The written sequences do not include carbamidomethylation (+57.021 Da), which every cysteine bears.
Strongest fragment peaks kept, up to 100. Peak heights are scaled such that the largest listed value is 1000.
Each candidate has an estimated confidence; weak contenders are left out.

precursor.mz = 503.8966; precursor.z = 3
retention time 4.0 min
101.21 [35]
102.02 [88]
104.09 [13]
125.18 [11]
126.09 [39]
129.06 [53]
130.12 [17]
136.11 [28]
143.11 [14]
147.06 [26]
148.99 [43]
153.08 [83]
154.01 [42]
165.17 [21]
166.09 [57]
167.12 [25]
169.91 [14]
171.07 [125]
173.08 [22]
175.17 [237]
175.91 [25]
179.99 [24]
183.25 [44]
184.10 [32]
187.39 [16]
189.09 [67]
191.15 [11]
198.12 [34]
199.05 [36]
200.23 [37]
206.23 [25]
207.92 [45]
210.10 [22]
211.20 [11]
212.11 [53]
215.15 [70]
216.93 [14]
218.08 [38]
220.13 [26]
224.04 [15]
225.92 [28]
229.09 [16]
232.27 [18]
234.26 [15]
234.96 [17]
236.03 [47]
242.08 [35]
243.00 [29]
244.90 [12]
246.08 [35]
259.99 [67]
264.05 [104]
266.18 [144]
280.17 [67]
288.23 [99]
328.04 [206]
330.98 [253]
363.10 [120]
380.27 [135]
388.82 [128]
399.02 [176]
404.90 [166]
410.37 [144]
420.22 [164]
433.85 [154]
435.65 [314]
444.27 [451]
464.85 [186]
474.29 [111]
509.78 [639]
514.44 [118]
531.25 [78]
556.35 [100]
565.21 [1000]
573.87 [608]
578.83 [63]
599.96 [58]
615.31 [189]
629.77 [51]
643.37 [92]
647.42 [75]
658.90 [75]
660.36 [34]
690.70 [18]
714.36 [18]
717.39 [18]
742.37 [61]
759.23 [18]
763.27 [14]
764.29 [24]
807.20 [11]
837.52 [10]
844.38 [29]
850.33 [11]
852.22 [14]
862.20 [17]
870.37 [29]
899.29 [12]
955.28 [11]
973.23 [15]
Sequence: ESM(ox)QMQVEAERR
Confidence: 0.99
Could also be: none
Calculated monoisotopic mass: 1508.6712 Da; Precursor error: -2.1 ppm; Cleavages seen: 8 of 11; Precursor neutral mass: 1508.668 Da; Order not shown by the fragments: E1-S2, A9-R11
Peak assignments: 102.02 a1; 175.17 y1; 189.09 a2; 199.05 b2-18; 266.18 y4^2+; 330.98 y2 or y5^2+; 380.27 y6^2+; 444.27 y7^2+; 474.29 b4-18; 509.78 y8^2+; 531.25 y4; 573.87 y9^2+; 643.37 y5-17; 647.42 y10^2+; 660.36 y5

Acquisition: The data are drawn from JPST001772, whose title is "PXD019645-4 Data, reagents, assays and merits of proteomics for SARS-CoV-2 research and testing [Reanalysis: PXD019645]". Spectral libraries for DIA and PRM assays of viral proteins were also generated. The peptides come from proteins digested with trypsin. The spectra were recorded on Orbitrap Fusion Lumos. Fragment m/z values are accurate only to about 0.5.